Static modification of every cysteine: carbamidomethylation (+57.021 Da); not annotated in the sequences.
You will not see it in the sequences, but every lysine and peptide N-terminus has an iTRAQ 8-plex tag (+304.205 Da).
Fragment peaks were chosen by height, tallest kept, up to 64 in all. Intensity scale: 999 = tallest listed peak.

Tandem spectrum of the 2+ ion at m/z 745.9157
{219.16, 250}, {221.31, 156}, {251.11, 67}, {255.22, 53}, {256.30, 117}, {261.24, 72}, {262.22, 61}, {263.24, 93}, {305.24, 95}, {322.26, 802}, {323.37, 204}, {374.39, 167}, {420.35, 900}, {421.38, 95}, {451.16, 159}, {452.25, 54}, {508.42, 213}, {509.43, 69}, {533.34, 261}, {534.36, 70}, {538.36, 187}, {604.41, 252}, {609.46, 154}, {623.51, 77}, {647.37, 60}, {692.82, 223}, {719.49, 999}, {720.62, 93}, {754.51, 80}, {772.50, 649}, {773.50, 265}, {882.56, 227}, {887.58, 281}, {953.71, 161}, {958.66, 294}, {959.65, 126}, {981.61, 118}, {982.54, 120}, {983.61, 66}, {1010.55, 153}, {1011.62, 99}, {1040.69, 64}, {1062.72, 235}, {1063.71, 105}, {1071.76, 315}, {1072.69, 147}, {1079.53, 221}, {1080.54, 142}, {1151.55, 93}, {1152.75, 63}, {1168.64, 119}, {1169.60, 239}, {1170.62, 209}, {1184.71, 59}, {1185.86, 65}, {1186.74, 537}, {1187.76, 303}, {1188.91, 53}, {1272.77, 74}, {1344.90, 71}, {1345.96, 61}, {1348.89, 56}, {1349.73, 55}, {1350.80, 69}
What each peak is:
  538.36 y2 +SK
  609.46 y3 +A
  772.50 y4 +Y
  887.58 y5 +D
  958.66 y6 +A
  1071.76 y7 +L
  420.35 b1 +D
  533.34 b2 +L
  604.41 b3 +A
  719.49 b4 +D
  882.56 b5 +Y
  953.71 b6 +A
  1040.69 b7 +S
  754.51 y4-H2O
  421.38 b1 M+1
  534.36 b2 M+1
  720.62 b4 M+1
  773.50 y4 M+1
  959.65 y6 M+1
  1072.69 y7 M+1
Potential peptides:
1. DLADYASK - firm
PTMs: only the fixed ones
Chemical formula: C52[13C]14H107N15[15N]2O21
Monoisotopic mass: 1489.8238 Da
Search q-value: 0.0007
Order not shown by the fragments: none

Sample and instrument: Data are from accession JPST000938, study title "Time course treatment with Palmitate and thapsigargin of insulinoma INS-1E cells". The sample comes from Rattus rattus. Sample conditions: material: INS-1E insulinoma cells; strain: INS-1E. Proteolysis was carried out with trypsin. MS/MS on LTQ Orbitrap Velos, fragmentation by CID. Low-resolution MS/MS; allow 0.5 m/z on fragment masses.